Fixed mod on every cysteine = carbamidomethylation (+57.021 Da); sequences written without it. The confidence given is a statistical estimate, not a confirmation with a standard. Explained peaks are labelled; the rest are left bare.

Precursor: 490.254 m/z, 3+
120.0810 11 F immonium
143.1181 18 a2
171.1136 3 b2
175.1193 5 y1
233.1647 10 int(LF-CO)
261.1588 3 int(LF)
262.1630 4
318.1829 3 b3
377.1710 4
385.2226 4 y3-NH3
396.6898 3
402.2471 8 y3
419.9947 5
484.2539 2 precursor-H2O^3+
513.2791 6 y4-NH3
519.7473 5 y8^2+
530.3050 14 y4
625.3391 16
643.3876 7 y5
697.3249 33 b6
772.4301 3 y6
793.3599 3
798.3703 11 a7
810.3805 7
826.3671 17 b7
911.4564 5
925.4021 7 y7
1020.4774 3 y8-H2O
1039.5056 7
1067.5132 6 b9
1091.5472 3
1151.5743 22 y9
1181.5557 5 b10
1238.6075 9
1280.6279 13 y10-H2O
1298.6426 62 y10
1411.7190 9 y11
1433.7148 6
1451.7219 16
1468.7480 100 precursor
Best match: GLFIIDELQNLR and a calcium ion in place of two protons (+37.947 Da), position not fixed by the fragments [0.90]
Protein: thioredoxin-dependent peroxiredoxin (LOC113493007, A0A7E5VE60)
Location: 195-206
Species: Trichoplusia ni
Observed mass: 1467.740 Da

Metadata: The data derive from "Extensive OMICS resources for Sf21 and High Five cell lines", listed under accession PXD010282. Organisms in this study: Spodoptera frugiperda and Trichoplusia ni. Conditions of this sample: strain: High Five; material: cells; extract: tryptic peptides, high pH reversed-phase prefractionated; method: MaxQuant Andromeda peak list, HCD FTMS. Proteins were proteolysed with trypsin. The peak lists were processed by MaxQuant, which moves fragments of known charge to their 1+ m/z.